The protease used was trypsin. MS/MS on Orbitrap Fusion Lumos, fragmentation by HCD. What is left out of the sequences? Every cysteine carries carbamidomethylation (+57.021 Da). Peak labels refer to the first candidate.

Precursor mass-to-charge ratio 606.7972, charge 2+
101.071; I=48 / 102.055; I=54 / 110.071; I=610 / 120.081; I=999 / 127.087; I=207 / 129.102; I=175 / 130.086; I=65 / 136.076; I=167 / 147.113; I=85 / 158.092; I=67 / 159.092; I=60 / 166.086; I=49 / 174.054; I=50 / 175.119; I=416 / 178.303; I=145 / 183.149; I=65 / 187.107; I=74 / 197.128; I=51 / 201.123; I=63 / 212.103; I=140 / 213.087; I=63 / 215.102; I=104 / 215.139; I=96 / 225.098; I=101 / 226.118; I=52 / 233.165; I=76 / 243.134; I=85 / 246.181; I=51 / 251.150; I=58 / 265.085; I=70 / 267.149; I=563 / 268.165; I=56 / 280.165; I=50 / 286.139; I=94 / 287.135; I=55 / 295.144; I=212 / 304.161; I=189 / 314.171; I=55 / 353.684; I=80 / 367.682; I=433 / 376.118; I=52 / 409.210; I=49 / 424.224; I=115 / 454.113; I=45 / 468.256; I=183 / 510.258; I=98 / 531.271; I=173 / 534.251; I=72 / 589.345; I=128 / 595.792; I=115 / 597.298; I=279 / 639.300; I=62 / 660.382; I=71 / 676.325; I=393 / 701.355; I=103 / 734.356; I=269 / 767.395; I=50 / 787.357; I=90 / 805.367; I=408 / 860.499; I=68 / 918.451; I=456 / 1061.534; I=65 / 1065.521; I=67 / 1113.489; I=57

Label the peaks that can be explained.
y1 (175.119); y2 (304.161); y4 (534.251); y6 (676.325); y7 (805.367); y8 (918.451); y9 (1065.521); b2 (295.144); y1-NH3 (158.092); y2-NH3 (287.135); y7-H2O (787.357); a2 (267.149); int LE-CO (215.139); int LE (243.134); int LEA (314.171); Imm-E (102.055); Imm-F (120.081)

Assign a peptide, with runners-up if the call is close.
1) FFLEAATEER 99%

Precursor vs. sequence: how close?
The theoretical value, m/z 606.7984, yields a relative error of -2.0 ppm.